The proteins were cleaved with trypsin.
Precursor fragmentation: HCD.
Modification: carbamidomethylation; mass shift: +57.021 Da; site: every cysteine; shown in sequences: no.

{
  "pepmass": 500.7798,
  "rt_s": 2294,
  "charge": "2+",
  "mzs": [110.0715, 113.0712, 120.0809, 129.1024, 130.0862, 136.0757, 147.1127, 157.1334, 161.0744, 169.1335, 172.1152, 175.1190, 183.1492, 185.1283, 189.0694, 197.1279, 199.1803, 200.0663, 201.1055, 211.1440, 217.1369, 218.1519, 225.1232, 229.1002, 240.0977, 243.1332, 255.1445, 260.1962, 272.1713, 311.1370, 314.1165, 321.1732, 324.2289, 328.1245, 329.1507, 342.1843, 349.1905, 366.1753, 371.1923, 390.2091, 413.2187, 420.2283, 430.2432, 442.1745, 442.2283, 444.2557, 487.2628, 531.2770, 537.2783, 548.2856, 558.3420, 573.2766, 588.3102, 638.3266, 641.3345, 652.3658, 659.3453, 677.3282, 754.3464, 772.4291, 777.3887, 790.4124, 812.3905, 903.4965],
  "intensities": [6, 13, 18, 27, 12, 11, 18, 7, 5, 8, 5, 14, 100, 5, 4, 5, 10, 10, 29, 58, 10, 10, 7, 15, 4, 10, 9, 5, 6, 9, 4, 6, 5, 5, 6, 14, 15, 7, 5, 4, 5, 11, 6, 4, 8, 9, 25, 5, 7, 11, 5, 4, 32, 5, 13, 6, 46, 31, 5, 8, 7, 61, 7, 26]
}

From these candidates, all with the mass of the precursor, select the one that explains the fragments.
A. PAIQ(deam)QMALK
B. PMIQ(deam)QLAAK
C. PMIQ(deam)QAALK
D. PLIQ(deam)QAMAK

Answer: D

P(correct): 95%
Annotation:
183.1492 a2+
790.4124 y7+
211.1440 b2+
677.3282 y6+
129.1024 y1-H2O+
903.4965 y8+
147.1127 y1+
349.1905 y3+
130.0862 y1-NH3+
420.2283 y4+
548.2856 y5+
243.1332 internal IQ(deam)
218.1519 y2+
442.2283 internal IQ(deam)QA
652.3658 b6+
371.1923 internal IQ(deam)Q
324.2289 b3+